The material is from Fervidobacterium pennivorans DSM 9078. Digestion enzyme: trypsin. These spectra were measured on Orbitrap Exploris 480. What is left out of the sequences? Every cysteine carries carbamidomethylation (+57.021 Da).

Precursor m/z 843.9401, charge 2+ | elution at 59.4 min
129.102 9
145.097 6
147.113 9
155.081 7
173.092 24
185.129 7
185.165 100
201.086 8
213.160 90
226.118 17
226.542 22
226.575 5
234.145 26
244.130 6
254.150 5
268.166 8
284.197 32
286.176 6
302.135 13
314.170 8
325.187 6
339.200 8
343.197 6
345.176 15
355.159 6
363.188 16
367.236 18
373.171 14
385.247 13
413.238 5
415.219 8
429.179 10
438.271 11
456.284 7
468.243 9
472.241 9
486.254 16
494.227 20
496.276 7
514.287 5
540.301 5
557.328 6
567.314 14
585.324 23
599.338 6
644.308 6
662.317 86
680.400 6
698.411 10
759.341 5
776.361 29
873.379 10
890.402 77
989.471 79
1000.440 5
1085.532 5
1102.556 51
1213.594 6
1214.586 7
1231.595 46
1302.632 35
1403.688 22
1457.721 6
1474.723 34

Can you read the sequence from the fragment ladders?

The precursor at m/z 843.9401 with charge 2+ has a neutral mass of 1685.866 Da.

The y ions, taken from the C-terminus, build up from water plus a proton (19.018):
y1 147.113: +128.095 = K
y2 234.145: +87.032 = S
y3 363.188: +129.043 = E
y4 494.227: +131.039 = M
y6 662.317: +168.090 = maybe A + P; order not shown
y7 776.361: +114.044 = N
y8 890.402: +114.041 = N
y9 989.471: +99.069 = V
y10 1102.556: +113.085 = L/I
y11 1231.595: +129.039 = E
y12 1302.632: +71.037 = A
y13 1403.688: +101.056 = T
y14 1474.723: +71.035 = A
End of the y ladder to MH+: 212.15 = maybe L/I + V; order not shown

b series, reading in from the N-terminus, initial value a proton (1.007):
b2 213.160: +212.153 = maybe L/I + V; order not shown
b3 284.197: +71.037 = A
b4 385.247: +101.050 = T
b5 456.284: +71.037 = A
b6 585.324: +129.040 = E
b7 698.411: +113.087 = L/I

From these steps alone: [212.153]ATAELVNN[168.090]MESK. L = Leu or Ile.

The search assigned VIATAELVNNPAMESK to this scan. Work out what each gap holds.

212.153 = VI (calculated 212.152)
168.090 = PA (calculated 168.090)
Calculated mass 1685.866 Da; observed 1685.866 Da.

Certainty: almost certain, 99%
What each peak is:
- 129.102: y_1-H2O
- 145.097: internal-AT-CO
- 147.113: y_1
- 155.081: internal-AT-H2O
- 173.092: internal-AT
- 185.129: internal-IA
- 185.165: a_2
- 201.086: internal-AE
- 213.160: b_2
- 226.118: internal-ATA-H2O
- 234.145: y_2
- 244.130: internal-ATA
- 268.166: internal-IAT-H2O
- 284.197: b_3
- 286.176: internal-IAT
- 302.135: internal-TAE
- 314.170: internal-AEL
- 345.176: y_3-H2O
- 363.188: y_3
- 367.236: b_4-H2O
- 373.171: internal-ATAE
- 385.247: b_4
- 413.238: internal-AELV
- 415.219: internal-TAEL
- 429.179: internal-PAME
- 438.271: b_5-H2O
- 456.284: b_5
- 494.227: y_4
- 557.328: a_6
- 567.314: b_6-H2O
- 585.324: b_6
- 644.308: y_6-H2O
- 662.317: y_6
- 680.400: b_7-H2O
- 698.411: b_7
- 759.341: y_7-NH3
- 776.361: y_7
- 873.379: y_8-NH3
- 890.402: y_8
- 989.471: y_9
- 1085.532: y_10-NH3
- 1102.556: y_10
- 1213.594: y_11-H2O
- 1231.595: y_11
- 1302.632: y_12
- 1403.688: y_13
- 1474.723: y_14